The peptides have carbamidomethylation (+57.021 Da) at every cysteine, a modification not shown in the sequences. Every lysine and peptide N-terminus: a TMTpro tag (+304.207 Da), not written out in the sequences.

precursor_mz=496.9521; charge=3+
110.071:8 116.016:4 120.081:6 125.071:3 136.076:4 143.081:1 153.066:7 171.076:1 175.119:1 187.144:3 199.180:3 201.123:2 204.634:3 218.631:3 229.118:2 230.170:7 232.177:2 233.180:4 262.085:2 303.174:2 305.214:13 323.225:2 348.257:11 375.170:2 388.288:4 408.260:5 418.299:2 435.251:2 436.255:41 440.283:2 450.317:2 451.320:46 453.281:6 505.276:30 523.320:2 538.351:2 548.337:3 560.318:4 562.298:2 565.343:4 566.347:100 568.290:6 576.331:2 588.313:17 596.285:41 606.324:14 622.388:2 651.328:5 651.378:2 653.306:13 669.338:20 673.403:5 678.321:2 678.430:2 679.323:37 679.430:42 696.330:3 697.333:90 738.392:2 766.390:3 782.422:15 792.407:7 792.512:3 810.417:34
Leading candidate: MCTLIDK - confident, 99%
Modified residues: only the fixed ones; Chemical formula: C52[13C]14H115N11[15N]4O18S2; Theoretical neutral mass: 1487.8337 Da; Error: +0.5 ppm; Cleavages seen: 6 of 6; Source protein: Coatomer subunit alpha (Copa, G3V6T1); Protein's organism: Rattus norvegicus; Precursor neutral mass: 1487.834 Da; Residues whose order the peaks leave open: none
Assigned peaks: y2 566.347 | b3 697.333 | y1 451.320 | y3 679.430 | b1 436.255 | b2 596.285 | b3-H2O 679.323 | b4 810.417 | a3 669.338 | a4 782.422 | tag ion 305.214 | b4-H2O 792.407 | a2 568.290 | a1 408.260 | y4 792.512 | y2-H2O 548.337 | int. ID 229.118 | int. ID-CO 201.123 | int. CT 262.085 | int. CTL 375.170

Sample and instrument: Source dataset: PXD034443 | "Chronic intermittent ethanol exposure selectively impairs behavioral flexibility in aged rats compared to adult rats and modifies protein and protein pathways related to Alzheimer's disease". The analysed material came from Rattus norvegicus. Conditions of this sample: material: hippocampus; time: young adult (8 weeks old at start); tmt mix: ethanol gavage and water gavage rats; fraction: 11. Proteins were proteolysed with trypsin. Source instrument: Q Exactive HF.